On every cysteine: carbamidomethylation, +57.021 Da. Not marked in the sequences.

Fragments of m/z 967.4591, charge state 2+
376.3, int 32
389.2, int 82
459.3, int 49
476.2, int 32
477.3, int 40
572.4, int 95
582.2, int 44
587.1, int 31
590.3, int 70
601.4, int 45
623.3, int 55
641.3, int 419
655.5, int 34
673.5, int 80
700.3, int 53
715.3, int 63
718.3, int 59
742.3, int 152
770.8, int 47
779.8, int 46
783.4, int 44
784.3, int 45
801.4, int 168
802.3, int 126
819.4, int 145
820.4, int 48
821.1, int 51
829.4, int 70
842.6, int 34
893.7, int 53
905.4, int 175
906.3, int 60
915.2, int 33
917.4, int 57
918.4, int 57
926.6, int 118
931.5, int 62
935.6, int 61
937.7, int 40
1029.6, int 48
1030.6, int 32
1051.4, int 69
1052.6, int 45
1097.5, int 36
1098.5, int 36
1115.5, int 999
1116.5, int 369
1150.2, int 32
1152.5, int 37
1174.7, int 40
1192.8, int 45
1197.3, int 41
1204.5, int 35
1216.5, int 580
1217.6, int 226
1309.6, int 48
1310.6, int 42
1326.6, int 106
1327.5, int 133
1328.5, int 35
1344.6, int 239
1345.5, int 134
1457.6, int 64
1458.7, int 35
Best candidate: FEVTLQTPLYCSM[Oxidation]NSK
P(correct): 99%
Taxon: Homo sapiens
Precursor neutral mass: 1932.904 Da
Order not shown by the fragments: F1-E2, P8-L9, S12-K16
Fragment ions: {"376.3": "b3", "459.3": "b4-18", "572.4": "b5-18", "582.2": "y5", "590.3": "b5", "700.3": "b6-18", "718.3": "b6", "742.3": "y6", "801.4": "b7-18", "819.4": "b7", "820.4": "b7 13C", "829.4": "y14^2", "905.4": "y7", "906.3": "y7 13C", "1029.6": "b9", "1030.6": "b9 13C", "1097.5": "y9-18", "1115.5": "y9", "1116.5": "y9 13C", "1174.7": "b10-18", "1216.5": "y10", "1217.6": "y10 13C", "1326.6": "y11-18", "1327.5": "y11-17", "1328.5": "y11-17 13C", "1344.6": "y11", "1345.5": "y11 13C", "1457.6": "y12", "1458.7": "y12 13C"}

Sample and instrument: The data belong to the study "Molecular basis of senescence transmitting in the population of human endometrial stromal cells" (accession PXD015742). The sample was sourced from Homo sapiens. The protease used was trypsin. What were the spectra measured on? LTQ Orbitrap Velos. Fragment tolerance: 0.5 m/z.